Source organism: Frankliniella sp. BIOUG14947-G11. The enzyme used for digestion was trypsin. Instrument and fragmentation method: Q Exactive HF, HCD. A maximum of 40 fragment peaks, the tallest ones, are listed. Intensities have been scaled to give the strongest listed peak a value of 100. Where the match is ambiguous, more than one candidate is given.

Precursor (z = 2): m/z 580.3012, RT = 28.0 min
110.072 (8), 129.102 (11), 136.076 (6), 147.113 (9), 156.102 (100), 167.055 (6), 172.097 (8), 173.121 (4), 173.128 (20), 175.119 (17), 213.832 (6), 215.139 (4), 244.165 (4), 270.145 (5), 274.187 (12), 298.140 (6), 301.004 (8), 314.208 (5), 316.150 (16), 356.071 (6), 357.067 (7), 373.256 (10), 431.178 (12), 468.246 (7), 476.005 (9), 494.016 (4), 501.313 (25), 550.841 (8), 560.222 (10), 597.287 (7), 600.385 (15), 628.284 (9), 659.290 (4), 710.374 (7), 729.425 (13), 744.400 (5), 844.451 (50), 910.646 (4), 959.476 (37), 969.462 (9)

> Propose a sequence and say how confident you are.
K[+72.0211]DDEVQVVR, fairly confident, 90%

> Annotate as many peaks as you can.
173.128 = a(1), 175.119 = y(1), 274.187 = y(2), 298.140 = b(2)-18, 316.150 = b(2), 373.256 = y(3), 431.178 = b(3), 501.313 = y(4), 560.222 = b(4), 600.385 = y(5), 659.290 = b(5), 729.425 = y(6), 844.451 = y(7), 959.476 = y(8)

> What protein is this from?
60S ribosomal protein L26 (LOC113210172, A0A6J1SWU6, Frankliniella occidentalis), residues 51 to 59; it is shared, with other genes numbering 1.